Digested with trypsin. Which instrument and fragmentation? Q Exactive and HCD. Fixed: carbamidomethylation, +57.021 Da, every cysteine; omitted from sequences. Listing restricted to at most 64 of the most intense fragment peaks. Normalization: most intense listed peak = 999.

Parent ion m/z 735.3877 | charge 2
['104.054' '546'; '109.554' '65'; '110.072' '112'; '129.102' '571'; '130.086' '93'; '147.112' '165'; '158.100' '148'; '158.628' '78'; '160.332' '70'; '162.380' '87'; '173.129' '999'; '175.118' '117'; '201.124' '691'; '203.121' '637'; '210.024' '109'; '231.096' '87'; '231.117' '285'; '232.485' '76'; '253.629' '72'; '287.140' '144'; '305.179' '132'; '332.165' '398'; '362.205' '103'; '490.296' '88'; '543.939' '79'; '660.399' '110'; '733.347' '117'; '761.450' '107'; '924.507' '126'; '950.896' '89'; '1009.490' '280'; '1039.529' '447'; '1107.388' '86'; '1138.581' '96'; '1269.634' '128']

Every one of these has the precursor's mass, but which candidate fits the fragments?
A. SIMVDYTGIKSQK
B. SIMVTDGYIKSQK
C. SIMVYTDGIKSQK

Option A, SIMVDYTGIKSQK.

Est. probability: 99%
Identified fragments: 147.112 = y1, 362.205 = y3, 490.296 = y4, 660.399 = y6, 761.450 = y7, 924.507 = y8, 1039.529 = y9, 1269.634 = y11, 201.124 = b2, 332.165 = b3, 129.102 = y1-18, 130.086 = y1-17, 173.129 = a2, 203.121 = int MV-28, 231.117 = int MV, 104.054 = immonium M